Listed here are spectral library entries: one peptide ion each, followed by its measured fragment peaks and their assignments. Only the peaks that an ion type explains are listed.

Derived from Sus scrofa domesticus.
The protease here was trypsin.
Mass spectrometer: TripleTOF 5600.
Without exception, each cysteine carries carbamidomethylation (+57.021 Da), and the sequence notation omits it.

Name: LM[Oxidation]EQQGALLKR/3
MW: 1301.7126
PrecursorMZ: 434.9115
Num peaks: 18
175.117 5 y1
197.126 4 b2-CH4SO
261.124 6 b2
303.212 5 y2
413.580 15 precursor-CH4SO(3+)
416.296 15 y3
429.242 3 precursor-NH3(3+)
512.798 10 y9-H2O(2+)
521.808 33 y9(2+)
529.383 15 y4
586.813 4 y10-NH3(2+)
595.322 20 y10(2+)
600.418 5 y5
657.441 18 y6
768.478 3 y7-NH3
774.350 3 b7
785.498 7 y7
1302.722 100 precursor
Reliability: 0.99

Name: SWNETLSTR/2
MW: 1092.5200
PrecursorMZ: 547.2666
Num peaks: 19
244.094 3 internal NE
246.124 23 a2
274.118 20 b2
276.169 2 y2
301.129 2 internal WN
363.199 9 y3
388.159 2 b3
476.280 10 y4
503.754 2 y8(2+)
517.201 2 b4
538.753 2 precursor-NH3(2+)
577.333 21 y5
600.248 2 b5-H2O
688.359 2 y6-H2O
706.372 23 y6
713.327 2 b6-H2O
802.405 5 y7-H2O
803.392 10 y7-NH3
820.417 100 y7
Reliability: 0.99